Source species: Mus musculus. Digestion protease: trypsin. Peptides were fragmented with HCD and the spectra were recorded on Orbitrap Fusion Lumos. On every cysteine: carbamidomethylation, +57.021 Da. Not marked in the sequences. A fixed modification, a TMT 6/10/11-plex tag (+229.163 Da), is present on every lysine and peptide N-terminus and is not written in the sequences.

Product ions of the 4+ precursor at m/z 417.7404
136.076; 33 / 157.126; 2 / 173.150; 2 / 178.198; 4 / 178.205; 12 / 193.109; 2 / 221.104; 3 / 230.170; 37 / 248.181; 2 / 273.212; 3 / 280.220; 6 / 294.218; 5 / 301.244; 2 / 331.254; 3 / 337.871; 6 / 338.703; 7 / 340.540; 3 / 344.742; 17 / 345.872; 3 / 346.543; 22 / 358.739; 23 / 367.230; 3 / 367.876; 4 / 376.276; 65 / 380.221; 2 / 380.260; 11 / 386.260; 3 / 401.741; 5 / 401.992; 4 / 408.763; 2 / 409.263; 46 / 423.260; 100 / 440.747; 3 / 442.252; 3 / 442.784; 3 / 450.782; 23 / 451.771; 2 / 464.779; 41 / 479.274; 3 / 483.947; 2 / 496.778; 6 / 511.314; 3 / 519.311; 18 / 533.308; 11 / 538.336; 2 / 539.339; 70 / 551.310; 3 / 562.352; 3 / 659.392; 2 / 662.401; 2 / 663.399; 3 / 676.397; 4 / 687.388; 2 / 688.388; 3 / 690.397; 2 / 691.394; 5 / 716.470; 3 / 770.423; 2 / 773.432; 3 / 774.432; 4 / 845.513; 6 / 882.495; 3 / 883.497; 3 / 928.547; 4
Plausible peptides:
1. KEEM[Oxidation]HYK (prob. 99%)
Modified residues: oxidation on M4 | Formula: C66[13C]12H125N14[15N]3O20S | Error: +0.2 ppm | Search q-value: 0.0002 | Source protein: mRNA (2'-O-methyladenosine-N(6)-)-methyltransferase (Pcif1, P59114) | Protein's organism: Mus musculus | Residues the ladder does not order: none
Explained peaks: immonium Y = 136.076, cleaved tag = 230.170, b1++ = 294.218, y3++ = 338.703, b2++ = 358.739, y1 = 376.276, precursor-CH4SO++++ = 401.741, precursor-CH4SO++++ M+1 = 401.992, b3++ = 423.260, b4++ = 496.778, y2 = 539.339, y3 = 676.397, b2 = 716.470, b3 = 845.513, b4-CH4SO = 928.547